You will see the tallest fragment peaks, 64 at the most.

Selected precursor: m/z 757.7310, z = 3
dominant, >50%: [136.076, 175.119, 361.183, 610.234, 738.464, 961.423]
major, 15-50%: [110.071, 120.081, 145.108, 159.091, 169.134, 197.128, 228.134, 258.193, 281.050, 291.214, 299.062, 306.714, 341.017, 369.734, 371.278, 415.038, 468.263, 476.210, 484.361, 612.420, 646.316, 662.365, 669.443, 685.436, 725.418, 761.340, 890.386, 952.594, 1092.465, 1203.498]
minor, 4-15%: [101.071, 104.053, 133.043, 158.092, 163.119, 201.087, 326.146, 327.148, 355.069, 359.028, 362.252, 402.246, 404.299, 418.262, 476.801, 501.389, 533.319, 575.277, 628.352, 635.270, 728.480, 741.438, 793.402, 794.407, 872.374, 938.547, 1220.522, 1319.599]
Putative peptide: (+144.10)-IILQGSPVVQMAEDAVDGER
Confidence: 0.99
Mods: an iTRAQ 4-plex tag on the N-terminus
Formula: C94[13C]3H163N26[15N]O33S
Calculated monoisotopic mass: 2270.1698 Da
Precursor mass error: +0.6 ppm
From protein: Complement C3 (C3, P01027)
Observed mass: 2270.171 Da
Peak annotations: 101.07 = imm Q | 104.05 = imm M | 145.11 = intact tag | 158.09 = y1-NH3 | 169.13 = int(PV-CO) | 175.12 = y1 | 197.13 = int(PV) | 201.09 = int(AE) | 228.13 = int(VQ) | 258.19 = b1 | 361.18 = y3 | 371.28 = b2 | 476.21 = y4 | 484.36 = b3 | 575.28 = y5 | 612.42 = b4 | 646.32 = y6 | 669.44 = b5 | 738.46 = b6-H2O | 761.34 = y7 | 872.37 = y8-H2O | 890.39 = y8 | 952.59 = b8 | 961.42 = y9 | 1092.47 = y10 | 1203.50 = y11-NH3 | 1220.52 = y11 | 1319.60 = y12

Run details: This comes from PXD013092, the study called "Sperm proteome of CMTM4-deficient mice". The material is from Mus musculus. Pooled sperm proteins reduced with DTT, alkylated with iodoacetamide, trypsin digested overnight, iTRAQ labelled; analysed on a Q Exactive. Sample details: material: sperm; itraq mix: Cmtm4 knockout and wild type. Digestion was done with trypsin. Acquired on Q Exactive.